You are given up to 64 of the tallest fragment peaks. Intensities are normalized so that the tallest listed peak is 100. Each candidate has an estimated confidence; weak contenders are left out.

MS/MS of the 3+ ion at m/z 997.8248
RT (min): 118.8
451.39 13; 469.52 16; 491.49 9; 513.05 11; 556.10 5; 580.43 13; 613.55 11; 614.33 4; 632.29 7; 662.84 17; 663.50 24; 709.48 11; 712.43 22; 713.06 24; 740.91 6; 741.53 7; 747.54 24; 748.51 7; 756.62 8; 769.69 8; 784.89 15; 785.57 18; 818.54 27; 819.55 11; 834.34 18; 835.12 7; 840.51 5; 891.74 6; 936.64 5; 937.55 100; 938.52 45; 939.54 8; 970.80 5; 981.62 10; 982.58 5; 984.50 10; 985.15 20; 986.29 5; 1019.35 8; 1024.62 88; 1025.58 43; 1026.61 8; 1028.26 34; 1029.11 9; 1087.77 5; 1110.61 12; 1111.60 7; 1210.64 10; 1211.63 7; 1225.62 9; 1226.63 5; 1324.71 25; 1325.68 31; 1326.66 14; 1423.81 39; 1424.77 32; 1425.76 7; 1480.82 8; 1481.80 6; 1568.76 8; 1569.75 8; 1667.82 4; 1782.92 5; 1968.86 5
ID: (tmtpro)-TNNIAYEDVVGGEDWSPMEEK(tmtpro) (prob. 0.99)
Molecular formula: C118[13C]14H201N27[15N]4O45S; Explained intensity: 83%; Bonds covered: 17 of 20; Neutral mass: 2990.453 Da; Stretches of unproven order: T1-I4
Fragment assignments:
  937.55 y5
  1024.62 y6
  938.52 y5 iso1
  1025.58 y6 iso1
  1423.81 b10
  1028.26 b16(2+)
  1424.77 b10 iso1
  1325.68 y8
  818.54 b5
  1324.71 b9
  747.54 b4
  663.50 y8(2+)
  712.43 b10(2+)
  834.34 y12(2+) or b13(2+)
  469.52 y5(2+)
  784.89 y11(2+)
  1326.66 y8 iso1
  580.43 y2
  451.39 y1
  1110.61 b7
  819.55 b5 iso1
  513.05 y6(2+)
  613.55 b8(2+)
  709.48 y3
  981.62 b6
  1210.64 y7
  984.50 b15(2+)
  1225.62 b8
  491.49 b6(2+)
  1568.76 y11
  756.62 y10(2+)
  1569.75 y11 iso1
  1480.82 b11
  769.69 b12(2+)
  1211.63 y7 iso1
  1111.60 b7 iso1
  748.51 b4 iso1
  1481.80 b11 iso1
  740.91 b11(2+)
  891.74 b14(2+)
  840.51 y4
  1226.63 b8 iso1
  982.58 b6 iso1
  1087.77 y16(2+)
  1667.82 y12

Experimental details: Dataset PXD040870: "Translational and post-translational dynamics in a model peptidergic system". The sample analysed here came from Rattus norvegicus. Sample details: strain: Sprague Dawley; material: supraoptic nucleus (neuronal cell bodies); group: treatments mixed within TMT plex: control and 48 h water deprivation; fraction: 12. Digest: trypsin. MS2 spectra: CID, acquired on Orbitrap Fusion Lumos. Fragments were measured at unit resolution, so match them within 0.5 m/z.